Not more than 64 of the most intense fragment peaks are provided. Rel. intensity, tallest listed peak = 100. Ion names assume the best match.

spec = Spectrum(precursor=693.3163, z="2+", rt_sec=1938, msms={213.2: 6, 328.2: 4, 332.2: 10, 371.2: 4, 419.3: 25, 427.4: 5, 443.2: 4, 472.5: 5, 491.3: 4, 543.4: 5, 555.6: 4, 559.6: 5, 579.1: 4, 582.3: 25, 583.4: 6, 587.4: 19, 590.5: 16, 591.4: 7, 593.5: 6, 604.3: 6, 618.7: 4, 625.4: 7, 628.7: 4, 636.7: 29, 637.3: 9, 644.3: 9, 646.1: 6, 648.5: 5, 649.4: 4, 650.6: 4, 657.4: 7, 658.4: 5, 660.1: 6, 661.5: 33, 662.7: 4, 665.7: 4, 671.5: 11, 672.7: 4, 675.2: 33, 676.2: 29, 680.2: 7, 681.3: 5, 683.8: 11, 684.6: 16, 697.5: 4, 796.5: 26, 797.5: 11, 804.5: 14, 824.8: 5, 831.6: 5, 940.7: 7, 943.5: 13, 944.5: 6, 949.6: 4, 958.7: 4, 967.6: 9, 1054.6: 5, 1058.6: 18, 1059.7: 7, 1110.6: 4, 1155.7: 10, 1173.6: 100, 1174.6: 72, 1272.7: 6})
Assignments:
m/z 332.2: y3
m/z 419.3: y4
m/z 582.3: y5
m/z 697.5: y6
m/z 796.5: y7
m/z 943.5: y8
m/z 472.5: y8 2+
m/z 1058.6: y9
m/z 1173.6: y10
m/z 587.4: y10 2+
m/z 1272.7: y11
m/z 636.7: y11 2+
m/z 213.2: b2
m/z 328.2: b3
m/z 443.2: b4
m/z 590.5: b5
m/z 804.5: b7
m/z 967.6: b8
m/z 1054.6: b9
m/z 1155.7: y10-H2O
m/z 671.5: b6-H2O
m/z 949.6: b8-H2O
m/z 661.5: a6
m/z 684.6: precursor-H2O 2+
m/z 583.4: y5 isotope
m/z 591.4: b5 isotope
m/z 672.7: b6-H2O isotope
m/z 797.5: y7 isotope
m/z 944.5: y8 isotope
m/z 1059.7: y9 isotope
m/z 1174.6: y10 isotope
Putative peptide: IVDDM(ox)VDYSGQK
Probability correct: 99%
Theoretical neutral mass: 1384.6180 Da
Bond coverage: 9 of 11
Protein match: ABC-type glycerol-3-phosphate transport system, substrate-binding protein (SAMN02745229_03858, A0A1M6F6Y6)
Position in protein: 451-462
Precursor neutral mass: 1384.618 Da

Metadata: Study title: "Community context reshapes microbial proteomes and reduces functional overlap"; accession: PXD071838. Protein cleavage by trypsin. Dissociation method: CID. Expect fragment mass errors of up to 0.5 m/z.